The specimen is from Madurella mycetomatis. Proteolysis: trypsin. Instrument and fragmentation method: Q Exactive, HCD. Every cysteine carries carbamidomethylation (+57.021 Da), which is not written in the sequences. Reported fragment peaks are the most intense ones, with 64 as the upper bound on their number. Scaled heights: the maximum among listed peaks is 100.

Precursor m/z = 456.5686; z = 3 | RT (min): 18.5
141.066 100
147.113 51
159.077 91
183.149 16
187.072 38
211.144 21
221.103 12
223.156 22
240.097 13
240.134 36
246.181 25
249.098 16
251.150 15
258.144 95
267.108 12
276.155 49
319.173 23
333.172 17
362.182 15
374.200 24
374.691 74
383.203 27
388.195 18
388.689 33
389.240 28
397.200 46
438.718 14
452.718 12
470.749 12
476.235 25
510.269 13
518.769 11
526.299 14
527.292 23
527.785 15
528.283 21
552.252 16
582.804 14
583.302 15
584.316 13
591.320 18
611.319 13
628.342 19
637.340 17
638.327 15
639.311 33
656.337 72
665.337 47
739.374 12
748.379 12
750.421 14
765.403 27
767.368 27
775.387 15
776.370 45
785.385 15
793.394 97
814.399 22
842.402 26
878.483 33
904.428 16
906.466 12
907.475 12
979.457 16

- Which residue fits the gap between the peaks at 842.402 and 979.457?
  Taking the difference yields 137.055, in agreement with histidine (H), residue mass 137.059.

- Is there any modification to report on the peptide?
  No reportable modification.

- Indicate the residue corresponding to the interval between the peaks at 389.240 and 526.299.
  The residue matching the gap of 137.059 is histidine (H), residue mass 137.059.

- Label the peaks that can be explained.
  y1 +K (147.113), y2 +E (276.155), y3 +I (389.240), y4 +H (526.299), y7++ +REE (470.749), y8++ +L (527.292), y9++ +Q (591.320), b2 +GE (187.072), b5 +QLR (584.316), b7 +EE (842.402), b8 +H (979.457), y2-H2O (258.144), y5-H2O++ (319.173), y9-NH3++ (582.804), a2 (159.077), internal-REEH (552.252), y9-NH3++ 13C (583.302)

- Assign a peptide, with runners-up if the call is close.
  GEQLREEHIEK
Chance of being right: 0.99

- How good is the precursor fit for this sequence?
  Calc. m/z 456.5686, error -0.1 ppm.

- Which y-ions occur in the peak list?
  y1, y2, y3, y4, y7, y8 and y9.

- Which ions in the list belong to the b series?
  b2, b5, b7 and b8.